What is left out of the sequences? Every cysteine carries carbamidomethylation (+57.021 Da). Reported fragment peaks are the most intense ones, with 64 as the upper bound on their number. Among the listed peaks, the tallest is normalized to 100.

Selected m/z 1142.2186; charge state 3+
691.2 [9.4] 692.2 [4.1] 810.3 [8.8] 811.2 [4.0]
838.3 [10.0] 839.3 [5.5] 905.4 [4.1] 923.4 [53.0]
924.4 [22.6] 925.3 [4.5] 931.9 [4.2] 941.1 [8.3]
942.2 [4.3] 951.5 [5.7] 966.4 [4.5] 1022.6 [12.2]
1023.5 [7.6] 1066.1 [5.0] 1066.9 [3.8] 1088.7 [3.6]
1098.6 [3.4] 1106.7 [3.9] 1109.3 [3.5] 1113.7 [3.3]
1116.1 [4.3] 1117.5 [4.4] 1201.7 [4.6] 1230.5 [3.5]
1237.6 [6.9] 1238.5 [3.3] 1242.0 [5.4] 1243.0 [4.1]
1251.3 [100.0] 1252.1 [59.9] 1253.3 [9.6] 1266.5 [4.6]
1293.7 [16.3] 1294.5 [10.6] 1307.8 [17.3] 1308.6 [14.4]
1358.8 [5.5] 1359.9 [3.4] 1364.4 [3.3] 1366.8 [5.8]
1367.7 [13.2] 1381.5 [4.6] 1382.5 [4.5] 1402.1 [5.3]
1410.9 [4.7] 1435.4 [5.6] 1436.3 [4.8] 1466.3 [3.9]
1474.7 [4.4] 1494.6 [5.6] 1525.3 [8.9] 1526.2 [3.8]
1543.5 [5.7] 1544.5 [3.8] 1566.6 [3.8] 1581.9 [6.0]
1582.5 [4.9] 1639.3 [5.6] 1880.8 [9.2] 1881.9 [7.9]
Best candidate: SHNTDAALLPCISYPAFALDDEALFSQTLDK picked at isotope +1, 90%
Share of listed intensity explained: 60%
Backbone bonds with an ion: 15 of 30
Order not shown by the fragments: S1-L8, P10-I12, S13-Y14, P15-A18, D21-E22, S26-Q27
Peak identities: y6 (691.2), y7 (838.3), y8 (951.5), y11 (1266.5), y12 (1381.5), y13 (1494.6), y17 (1880.8), y17²⁺ (941.1), y19²⁺ (1066.1), y22²⁺ (1251.3), y23²⁺ (1307.8), b8 (810.3), b9 (923.4), b22²⁺ (1201.7), b24²⁺ (1293.7), b27²⁺ (1474.7), b28²⁺ (1525.3), b29²⁺ (1581.9), b30²⁺ (1639.3), y17-H2O²⁺ (931.9), y22-H2O²⁺ (1242.0), b9-H2O (905.4), y18²⁺ or y9 (1022.6), y6 M+1 (692.2), b8 M+1 (811.2), y7 M+1 (839.3), b9 M+1 (924.4), y12 M+1 (1382.5), y17 M+1 (1881.9)

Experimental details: Cleaved with trypsin. The spectra were recorded with CID fragmentation. Fragment tolerance: 0.5 m/z.